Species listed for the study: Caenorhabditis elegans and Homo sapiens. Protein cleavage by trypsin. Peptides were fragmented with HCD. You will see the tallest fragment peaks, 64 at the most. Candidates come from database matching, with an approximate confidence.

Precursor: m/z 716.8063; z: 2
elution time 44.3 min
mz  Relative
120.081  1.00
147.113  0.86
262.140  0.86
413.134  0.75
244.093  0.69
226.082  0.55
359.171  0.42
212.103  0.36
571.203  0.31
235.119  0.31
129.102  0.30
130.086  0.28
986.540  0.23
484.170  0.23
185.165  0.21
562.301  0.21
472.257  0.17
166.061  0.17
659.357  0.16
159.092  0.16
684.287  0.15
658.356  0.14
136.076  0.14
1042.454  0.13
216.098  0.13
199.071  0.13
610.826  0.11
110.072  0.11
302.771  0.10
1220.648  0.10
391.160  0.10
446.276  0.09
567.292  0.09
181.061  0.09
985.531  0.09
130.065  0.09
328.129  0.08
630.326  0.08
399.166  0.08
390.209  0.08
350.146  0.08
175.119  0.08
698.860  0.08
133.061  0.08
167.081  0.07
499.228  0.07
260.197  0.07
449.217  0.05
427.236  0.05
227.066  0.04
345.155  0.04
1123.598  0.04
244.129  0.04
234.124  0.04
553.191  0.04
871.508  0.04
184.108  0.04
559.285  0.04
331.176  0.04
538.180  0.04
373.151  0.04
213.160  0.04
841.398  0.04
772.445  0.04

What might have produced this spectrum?
ENFPNFLSAC(+47.98)DK
Reliability: probable
Other candidates: nothing close

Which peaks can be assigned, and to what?
120.081 Imm-F, 129.102 y1-H2O, 130.086 y1-NH3, 147.113 y1, 184.108 PN-CO internal, 212.103 PN internal, 216.098 a2, 226.082 b2-H2O, 227.066 b2-NH3, 244.093 b2, 244.129 y2-H2O, 262.140 y2, 359.171 NFP internal, 373.151 b3-H2O, 391.160 b3, 413.134 y3, 472.257 PNFL internal, 484.170 y4, 553.191 y5-H2O, 559.285 PNFLS internal, 571.203 y5, 630.326 PNFLSA internal, 684.287 y6, 1042.454 y9

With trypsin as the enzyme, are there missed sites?
No site was missed.

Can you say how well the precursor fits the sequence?
The m/z should be 716.8061 in theory, so the error is +0.3 ppm.